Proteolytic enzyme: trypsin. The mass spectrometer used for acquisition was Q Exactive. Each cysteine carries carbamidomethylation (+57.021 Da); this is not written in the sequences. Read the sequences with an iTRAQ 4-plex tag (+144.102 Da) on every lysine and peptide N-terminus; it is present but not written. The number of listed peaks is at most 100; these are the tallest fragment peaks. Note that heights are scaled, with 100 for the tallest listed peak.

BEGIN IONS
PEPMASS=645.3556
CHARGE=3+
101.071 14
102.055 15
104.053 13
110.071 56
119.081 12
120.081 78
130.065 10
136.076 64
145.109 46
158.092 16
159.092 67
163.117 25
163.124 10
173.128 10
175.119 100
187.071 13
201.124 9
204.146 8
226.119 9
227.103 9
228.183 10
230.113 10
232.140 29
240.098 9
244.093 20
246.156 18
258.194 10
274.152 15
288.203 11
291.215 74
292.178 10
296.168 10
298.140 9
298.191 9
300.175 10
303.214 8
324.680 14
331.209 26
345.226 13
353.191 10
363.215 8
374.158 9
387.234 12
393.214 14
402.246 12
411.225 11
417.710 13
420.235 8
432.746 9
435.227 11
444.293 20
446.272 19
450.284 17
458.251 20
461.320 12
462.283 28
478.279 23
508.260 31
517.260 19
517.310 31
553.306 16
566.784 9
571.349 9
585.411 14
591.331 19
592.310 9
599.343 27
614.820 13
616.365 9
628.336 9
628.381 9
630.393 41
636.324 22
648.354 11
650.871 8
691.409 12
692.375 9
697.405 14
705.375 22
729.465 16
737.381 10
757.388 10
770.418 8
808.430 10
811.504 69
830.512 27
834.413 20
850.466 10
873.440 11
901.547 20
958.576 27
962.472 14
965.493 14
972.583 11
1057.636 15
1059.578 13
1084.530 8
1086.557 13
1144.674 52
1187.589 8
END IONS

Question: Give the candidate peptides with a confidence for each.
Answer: ISVM(+15.99)GGEQAATVLATVAR (secure, 99%)

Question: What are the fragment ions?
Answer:
175.12	y(1)
145.11	intact tag
630.39	y(6)
517.31	y(5)
830.51	y(8)
478.28	y(10)-NH3^2
705.38	b(6)
901.55	y(9)
244.09	internal-GGE
444.29	b(3)
834.41	b(7)
591.33	b(4)
446.27	y(4)
246.16	y(2)
729.47	y(7)
158.09	y(1)-NH3
102.06	E immonium
101.07	Q immonium
962.47	b(8)
104.05	M immonium
345.23	b(2)
972.58	y(10)
648.35	b(5)
737.38	y(15)-NH3^2
258.19	b(1)
1187.59	b(11)-H2O
770.42	b(7)-CH4SO

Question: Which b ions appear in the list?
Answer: b1, b2, b3, b4, b5, b6, b7 and b8.